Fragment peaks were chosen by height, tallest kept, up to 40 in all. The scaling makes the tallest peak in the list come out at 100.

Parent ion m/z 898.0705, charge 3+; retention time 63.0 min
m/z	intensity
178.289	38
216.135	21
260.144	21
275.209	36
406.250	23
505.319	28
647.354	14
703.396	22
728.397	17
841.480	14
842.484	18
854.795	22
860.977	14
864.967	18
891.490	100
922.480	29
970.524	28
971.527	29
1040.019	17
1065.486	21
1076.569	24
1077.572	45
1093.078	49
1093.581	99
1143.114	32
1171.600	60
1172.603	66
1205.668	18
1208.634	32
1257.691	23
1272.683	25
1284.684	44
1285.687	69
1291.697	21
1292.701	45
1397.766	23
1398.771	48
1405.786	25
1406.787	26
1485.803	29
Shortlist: unassigned

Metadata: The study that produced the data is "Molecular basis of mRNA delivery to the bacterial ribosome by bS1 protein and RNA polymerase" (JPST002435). The sample is from Escherichia coli. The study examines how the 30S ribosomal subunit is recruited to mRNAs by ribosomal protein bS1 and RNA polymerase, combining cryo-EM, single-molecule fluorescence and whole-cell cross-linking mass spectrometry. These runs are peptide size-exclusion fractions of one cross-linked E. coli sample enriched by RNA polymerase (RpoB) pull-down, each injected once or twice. Recorded for this sample: fraction: peptide SEC fraction 8. Peptides were produced with trypsin as the protease. The spectra come from Orbitrap Fusion Lumos, and fragmentation was by HCD.